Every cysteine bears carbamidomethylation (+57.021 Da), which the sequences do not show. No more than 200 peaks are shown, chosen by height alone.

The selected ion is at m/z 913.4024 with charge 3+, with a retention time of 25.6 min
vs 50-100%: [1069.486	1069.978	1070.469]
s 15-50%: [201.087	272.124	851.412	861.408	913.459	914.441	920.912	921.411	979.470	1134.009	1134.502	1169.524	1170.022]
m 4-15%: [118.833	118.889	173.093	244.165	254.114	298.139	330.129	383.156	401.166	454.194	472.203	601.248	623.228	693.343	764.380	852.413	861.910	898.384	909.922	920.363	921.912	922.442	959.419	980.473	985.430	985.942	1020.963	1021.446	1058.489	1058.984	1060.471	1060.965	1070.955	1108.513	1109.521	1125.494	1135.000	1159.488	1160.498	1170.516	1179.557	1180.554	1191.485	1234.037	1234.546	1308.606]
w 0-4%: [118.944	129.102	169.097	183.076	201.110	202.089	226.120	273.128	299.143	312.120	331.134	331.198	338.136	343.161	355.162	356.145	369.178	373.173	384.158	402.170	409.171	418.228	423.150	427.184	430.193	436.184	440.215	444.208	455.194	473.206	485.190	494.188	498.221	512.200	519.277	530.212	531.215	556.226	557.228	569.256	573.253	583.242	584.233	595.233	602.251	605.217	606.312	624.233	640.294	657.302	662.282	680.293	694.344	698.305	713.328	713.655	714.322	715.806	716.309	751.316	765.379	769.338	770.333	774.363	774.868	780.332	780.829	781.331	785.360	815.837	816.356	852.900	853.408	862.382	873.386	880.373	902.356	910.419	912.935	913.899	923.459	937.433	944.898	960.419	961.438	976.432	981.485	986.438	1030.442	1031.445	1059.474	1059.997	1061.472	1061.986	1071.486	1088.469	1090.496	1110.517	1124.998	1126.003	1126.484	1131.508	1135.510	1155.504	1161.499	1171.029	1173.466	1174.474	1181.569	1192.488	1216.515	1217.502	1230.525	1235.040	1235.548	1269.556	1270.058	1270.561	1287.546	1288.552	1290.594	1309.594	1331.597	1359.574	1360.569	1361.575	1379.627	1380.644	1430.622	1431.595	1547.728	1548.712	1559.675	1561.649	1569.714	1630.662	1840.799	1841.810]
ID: EAAEAEPAEPSSPAAEAEGASASSTSSPK, carrying a sodium ion in place of a proton (+21.982 Da) at an undetermined site
Confidence: highly likely, 90%
Other candidates: nothing close
Protein: Myristoylated alanine-rich C-kinase substrate (Marcks, P26645)
Location: 102-130
Assignments: 244.17 [y2+ +PK] | 331.20 [y3+ +S] | 418.23 [y4+ +S] | 519.28 [y5+ +T] | 606.31 [y6+ +S] | 693.34 [y7+ +S] | 764.38 [y8+ +A] | 851.41 [y9+ +S] | 922.44 [y10+ +A] | 979.47 [y11+ +G] | 1108.51 [y12+ +E] | 1179.56 [y13+ +A] | 1308.61 [y14+ +E] | 1379.63 [y15+ +A] | 1547.73 [y17+ +PA] | 774.36 [y17++] | 861.41 [y19++ +SS] | 909.92 [y20++ +P] | 985.43 [y21++ +E[Cation:Na]] | 1020.96 [y22++ +A] | 1069.49 [y23++ +P] | 1134.01 [y24++ +E] | 1169.52 [y25++ +A] | 1234.04 [y26++ +E] | 1269.56 [y27++ +A] | 201.09 [b2+ +EA] | 272.12 [b3+ +A] | 401.17 [b4+ +E] | 472.20 [b5+ +A] | 601.25 [b6+ +E] | 698.31 [b7+ +P] | 769.34 [b8+ +A] | 920.36 [b9+ +E[Cation:Na]] | 1191.49 [b12+ +PSS] | 1288.55 [b13+ +P] | 1359.57 [b14+ +A] | 1430.62 [b15+ +A] | 1559.68 [b16+ +E] | 1630.66 [b17+ +A] | 129.10 [y1-H2O+] | 1090.50 [y12-H2O+] | 1290.59 [y14-H2O+] | 852.90 [y19-NH3++] | 976.43 [y21-H2O++] | 1060.47 [y23-H2O++] | 1125.00 [y24-H2O++] | 183.08 [b2-H2O+] | 254.11 [b3-H2O+] | 383.16 [b4-H2O+] | 454.19 [b5-H2O+] | 583.24 [b6-H2O+] | 680.29 [b7-H2O+] | 751.32 [b8-H2O+] | 902.36 [b9-H2O+] | 1173.47 [b12-H2O+] | 173.09 [a2+] | 373.17 [a4+] | 444.21 [a5+] | 573.25 [a6+] | 169.10 [PA internal] | 298.14 [AEP internal] | 312.12 [EAE-H2O internal] | 330.13 [EAE internal] | 343.16 [AAEA internal] | 369.18 [AEPA internal] | 423.15 [E[Cation:Na]PSS internal] | 427.18 [EAEP internal] | 440.22 [PSSPA internal] | 569.26 [PAAEAE internal] | 202.09 [b2+ 13C] | 273.13 [b3+ 13C] | 299.14 [AEP internal 13C] | 331.13 [EAE internal 13C] | 384.16 [b4-H2O+ 13C] | 402.17 [b4+ 13C] | 455.19 [b5-H2O+ 13C] | 473.21 [b5+ 13C] | 602.25 [b6+ 13C] | 694.34 [y7+ 13C] | 765.38 [y8+ 13C] | 774.87 [y17++ 13C] | 852.41 [y9+ 13C] | 853.41 [y19-NH3++ 13C] | 861.91 [y19++ 13C] | 910.42 [y20++ 13C] | 980.47 [y11+ 13C] | 981.49 [y11+ 13C2] | 1060.97 [y23-H2O++ 13C] | 1061.47 [y23-H2O++ 13C2] | 1069.98 [y23++ 13C] | 1109.52 [y12+ 13C] | 1110.52 [y12+ 13C2] | 1125.49 [y24-H2O++ 13C] | 1126.00 [y24-H2O++ 13C2] | 1134.50 [y24++ 13C] | 1135.00 [y24++ 13C2] | 1135.51 [y24++ 13C3] | 1170.02 [y25++ 13C] | 1170.52 [y25++ 13C2] | 1174.47 [b12-H2O+ 13C] | 1180.55 [y13+ 13C] | 1192.49 [b12+ 13C] | 1234.55 [y26++ 13C] | 1235.04 [y26++ 13C2] | 1235.55 [y26++ 13C3] | 1270.06 [y27++ 13C] | 1270.56 [y27++ 13C2] | 1360.57 [b14+ 13C] | 1361.58 [b14+ 13C2]

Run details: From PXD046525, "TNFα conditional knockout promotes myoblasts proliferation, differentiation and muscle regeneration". This one is from Mus musculus. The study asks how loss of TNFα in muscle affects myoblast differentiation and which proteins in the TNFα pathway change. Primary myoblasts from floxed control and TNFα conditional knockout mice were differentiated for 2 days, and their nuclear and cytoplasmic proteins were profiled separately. Nuclear/cytoplasmic protein kit extraction, sonication, acetone precipitation, trypsin digestion, DTT/IAA; nanoLC (EASY-nLC 1200, 25 cm C18, 90 min gradient) on Orbitrap Exploris 480 with FAIMS (-45/-65 V), DDA top-25 HCD. Enzymatic digestion was performed using trypsin. The instrument was Orbitrap Exploris 480, and the fragmentation method was HCD.